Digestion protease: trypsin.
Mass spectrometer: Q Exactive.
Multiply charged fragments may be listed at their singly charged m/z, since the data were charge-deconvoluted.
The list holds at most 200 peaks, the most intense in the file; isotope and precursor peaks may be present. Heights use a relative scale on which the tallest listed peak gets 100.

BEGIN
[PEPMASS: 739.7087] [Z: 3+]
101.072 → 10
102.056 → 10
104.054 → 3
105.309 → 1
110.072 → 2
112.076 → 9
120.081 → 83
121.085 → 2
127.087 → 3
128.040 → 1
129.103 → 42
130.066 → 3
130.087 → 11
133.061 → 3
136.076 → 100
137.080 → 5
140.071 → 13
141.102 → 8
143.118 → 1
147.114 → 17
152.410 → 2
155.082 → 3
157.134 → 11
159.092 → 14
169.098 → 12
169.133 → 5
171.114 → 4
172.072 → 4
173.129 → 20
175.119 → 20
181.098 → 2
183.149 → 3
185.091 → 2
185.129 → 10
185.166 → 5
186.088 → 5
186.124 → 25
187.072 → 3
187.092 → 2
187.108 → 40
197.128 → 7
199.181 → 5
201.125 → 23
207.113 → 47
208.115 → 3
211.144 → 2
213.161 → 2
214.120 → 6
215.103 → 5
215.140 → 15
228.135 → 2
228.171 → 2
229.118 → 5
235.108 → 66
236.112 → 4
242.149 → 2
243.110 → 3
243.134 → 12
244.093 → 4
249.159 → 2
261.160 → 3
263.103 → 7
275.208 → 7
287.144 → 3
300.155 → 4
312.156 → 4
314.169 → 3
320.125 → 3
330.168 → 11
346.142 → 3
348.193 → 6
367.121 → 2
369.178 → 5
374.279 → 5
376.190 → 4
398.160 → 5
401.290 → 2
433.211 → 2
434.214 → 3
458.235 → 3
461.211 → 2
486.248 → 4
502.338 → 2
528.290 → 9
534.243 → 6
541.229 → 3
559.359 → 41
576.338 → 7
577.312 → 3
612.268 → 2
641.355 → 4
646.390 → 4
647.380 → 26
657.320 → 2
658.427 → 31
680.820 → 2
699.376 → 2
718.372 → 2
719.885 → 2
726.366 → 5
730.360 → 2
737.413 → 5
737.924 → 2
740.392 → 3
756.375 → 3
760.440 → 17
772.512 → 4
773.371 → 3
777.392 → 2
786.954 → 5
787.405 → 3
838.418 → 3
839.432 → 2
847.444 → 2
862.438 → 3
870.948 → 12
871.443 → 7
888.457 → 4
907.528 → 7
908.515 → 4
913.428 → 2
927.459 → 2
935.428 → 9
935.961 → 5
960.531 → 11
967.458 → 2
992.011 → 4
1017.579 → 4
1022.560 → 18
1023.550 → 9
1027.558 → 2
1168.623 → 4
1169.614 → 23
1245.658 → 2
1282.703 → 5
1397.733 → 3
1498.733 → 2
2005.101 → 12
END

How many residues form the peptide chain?
20 residues.

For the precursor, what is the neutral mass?
2216.104 Da [(m/z − 1.00728) × 3].

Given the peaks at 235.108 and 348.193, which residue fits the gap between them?
The difference is 113.085, which corresponds to leucine or isoleucine (L/I), residue mass 113.084.

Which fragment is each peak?
y1 = 147.114; y2 = 275.208; y3 = 374.279; y5 = 576.338; y6 = 647.380; y8 = 907.528; y9 = 1022.560; y10 = 1169.614; y11 = 1282.703; y12 = 1397.733; y12(2+) = 699.376; y16(2+) = 870.948; y18(2+) = 992.011; b2 = 235.108; b3 = 348.193; b9 = 935.428; y1-H2O = 129.103; y1-NH3 = 130.087; y16-NH3(2+) = 862.438; a2 = 207.113; internal AL-CO = 157.134; internal GN = 172.072; internal AL = 185.129; internal NA = 186.088; internal EG = 187.072; internal N(deam)V-CO = 187.108; internal DL-CO = 201.125; internal N(deam)V = 215.103; internal LE-CO = 215.140; internal VK = 228.171; internal DL = 229.118; internal GNA = 243.110; internal LE = 243.134; internal LF = 261.160; internal FD = 263.103; internal LEG = 300.155; internal TDL-H2O = 312.156; internal ALE = 314.169; internal TDL = 330.168; internal DLF = 376.190; immonium E = 102.056; immonium F = 120.081; immonium Y = 136.076; immonium F 13C = 121.085; immonium Y 13C = 137.080; a2 13C = 208.115; b2 13C = 236.112; y16(2+) 13C = 871.443

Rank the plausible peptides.
YALEGNATDLFDFIASN(deam)VKK
Certainty: very strong
Runners-up: none in contention

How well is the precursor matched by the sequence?
The calculated m/z equals 739.7073; accordingly, the error equals +1.9 ppm.